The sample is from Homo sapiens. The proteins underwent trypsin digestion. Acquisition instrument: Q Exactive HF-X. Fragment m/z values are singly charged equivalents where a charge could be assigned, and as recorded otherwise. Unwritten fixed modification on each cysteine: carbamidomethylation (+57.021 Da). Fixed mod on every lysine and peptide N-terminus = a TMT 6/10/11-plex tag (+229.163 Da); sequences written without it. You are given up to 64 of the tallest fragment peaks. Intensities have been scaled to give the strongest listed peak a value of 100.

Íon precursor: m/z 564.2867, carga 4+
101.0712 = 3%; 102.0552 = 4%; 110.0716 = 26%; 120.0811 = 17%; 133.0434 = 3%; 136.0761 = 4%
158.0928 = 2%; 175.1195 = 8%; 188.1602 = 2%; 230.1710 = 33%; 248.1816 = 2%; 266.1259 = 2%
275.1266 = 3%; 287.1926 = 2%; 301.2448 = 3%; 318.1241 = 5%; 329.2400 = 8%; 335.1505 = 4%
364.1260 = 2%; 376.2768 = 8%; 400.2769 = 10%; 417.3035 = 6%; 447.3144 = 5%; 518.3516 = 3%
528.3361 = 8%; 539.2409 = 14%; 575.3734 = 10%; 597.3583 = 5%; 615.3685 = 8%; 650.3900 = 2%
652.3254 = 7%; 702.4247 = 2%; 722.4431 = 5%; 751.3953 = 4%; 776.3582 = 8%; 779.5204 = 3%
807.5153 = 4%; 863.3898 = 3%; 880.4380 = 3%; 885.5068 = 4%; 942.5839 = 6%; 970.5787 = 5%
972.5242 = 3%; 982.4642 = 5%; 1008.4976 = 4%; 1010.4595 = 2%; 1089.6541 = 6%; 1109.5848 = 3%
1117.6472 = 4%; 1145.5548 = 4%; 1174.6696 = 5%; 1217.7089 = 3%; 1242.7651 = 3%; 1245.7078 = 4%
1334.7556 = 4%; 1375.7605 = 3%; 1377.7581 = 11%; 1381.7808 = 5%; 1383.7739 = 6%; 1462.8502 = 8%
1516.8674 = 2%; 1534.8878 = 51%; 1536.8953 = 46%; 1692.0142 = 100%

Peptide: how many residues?
The peptide is 17 residues long.

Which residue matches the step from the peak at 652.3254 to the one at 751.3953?
A gap of 99.0699 fits valine (V), residue mass 99.0684.

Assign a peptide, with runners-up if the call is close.
VAQSIEDHHQEVIGFCR
Assignment confidence: 0.99

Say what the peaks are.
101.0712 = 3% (imm(Q)); 102.0552 = 4% (imm(E)); 110.0716 = 26% (imm(H)); 120.0811 = 17% (imm(F)); 133.0434 = 3% (imm(C(cam))); 136.0761 = 4% (unknown)
158.0928 = 2% (y1-17); 175.1195 = 8% (y1); 188.1602 = 2% (unknown); 230.1710 = 33% (whole tag); 248.1816 = 2% (unknown); 266.1259 = 2% (unknown)
275.1266 = 3% (unknown); 287.1926 = 2% (unknown); 301.2448 = 3% (a1); 318.1241 = 5% (y2-17); 329.2400 = 8% (b1); 335.1505 = 4% (y2)
364.1260 = 2% (unknown); 376.2768 = 8% (unknown); 400.2769 = 10% (b2); 417.3035 = 6% (unknown); 447.3144 = 5% (unknown); 518.3516 = 3% (unknown)
528.3361 = 8% (b3); 539.2409 = 14% (y4); 575.3734 = 10% (unknown); 597.3583 = 5% (b4-18); 615.3685 = 8% (b4); 650.3900 = 2% (unknown)
652.3254 = 7% (y5); 702.4247 = 2% (unknown); 722.4431 = 5% (unknown); 751.3953 = 4% (y6); 776.3582 = 8% (unknown); 779.5204 = 3% (unknown)
807.5153 = 4% (unknown); 863.3898 = 3% (unknown); 880.4380 = 3% (y7); 885.5068 = 4% (unknown); 942.5839 = 6% (unknown); 970.5787 = 5% (unknown)
972.5242 = 3% (b7); 982.4642 = 5% (unknown); 1008.4976 = 4% (y8); 1010.4595 = 2% (unknown); 1089.6541 = 6% (unknown); 1109.5848 = 3% (b8)
1117.6472 = 4% (unknown); 1145.5548 = 4% (y9); 1174.6696 = 5% (unknown); 1217.7089 = 3% (unknown); 1242.7651 = 3% (unknown); 1245.7078 = 4% (unknown)
1334.7556 = 4% (unknown); 1375.7605 = 3% (unknown); 1377.7581 = 11% (unknown); 1381.7808 = 5% (unknown); 1383.7739 = 6% (unknown); 1462.8502 = 8% (unknown)
1516.8674 = 2% (unknown); 1534.8878 = 51% (unknown); 1536.8953 = 46% (unknown); 1692.0142 = 100% (unknown)

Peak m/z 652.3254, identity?
The ion y5 gives the peak at m/z 652.3254; it corresponds to the last 5 residues (IGFCR), charge 1+.

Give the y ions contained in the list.
y1, y2, y4, y5, y6, y7, y8 and y9.

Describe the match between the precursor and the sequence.
Theory gives m/z 564.2864; the error is then +0.6 ppm.

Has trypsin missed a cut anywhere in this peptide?
There are none.